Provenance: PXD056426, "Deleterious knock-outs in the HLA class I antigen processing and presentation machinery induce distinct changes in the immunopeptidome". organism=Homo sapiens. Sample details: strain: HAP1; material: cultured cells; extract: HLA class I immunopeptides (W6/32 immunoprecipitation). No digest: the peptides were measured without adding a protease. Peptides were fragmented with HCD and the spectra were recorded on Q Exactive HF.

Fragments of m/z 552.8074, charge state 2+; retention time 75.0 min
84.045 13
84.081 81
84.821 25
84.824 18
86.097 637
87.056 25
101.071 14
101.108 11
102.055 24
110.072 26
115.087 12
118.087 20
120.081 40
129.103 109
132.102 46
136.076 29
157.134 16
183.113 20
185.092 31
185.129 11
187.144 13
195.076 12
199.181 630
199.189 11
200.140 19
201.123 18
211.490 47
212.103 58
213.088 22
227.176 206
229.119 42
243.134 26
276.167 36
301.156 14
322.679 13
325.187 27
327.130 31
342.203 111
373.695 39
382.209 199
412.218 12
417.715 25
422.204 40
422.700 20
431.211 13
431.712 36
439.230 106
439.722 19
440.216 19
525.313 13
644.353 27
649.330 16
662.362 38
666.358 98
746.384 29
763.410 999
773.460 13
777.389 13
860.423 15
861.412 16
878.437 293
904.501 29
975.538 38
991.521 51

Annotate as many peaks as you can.
86.097 → immonium L/I
87.056 → immonium N
102.055 → y1-18
136.076 → immonium Y
185.092 → int(DP-28)
199.181 → a2
201.123 → int(LD-28)
212.103 → int(PN)
213.088 → int(DP)
227.176 → b2
229.119 → int(LD)
276.167 → y2
325.187 → int(PNI)
327.130 → int(DPN)
342.203 → b3
373.695 → y6-17(2+)
382.209 → y6(2+)
422.204 → y3-17
431.211 → y7-17(2+)
439.230 → y3
439.722 → y7(2+)
440.216 → int(LDPN)
644.353 → int(PNIYR)
649.330 → y5-17
666.358 → y5
746.384 → y6-17
763.410 → y6
860.423 → y7-18
861.412 → y7-17
878.437 → y7
991.521 → y8

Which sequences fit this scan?
LLDPNIYRT
Chance of being right: 0.99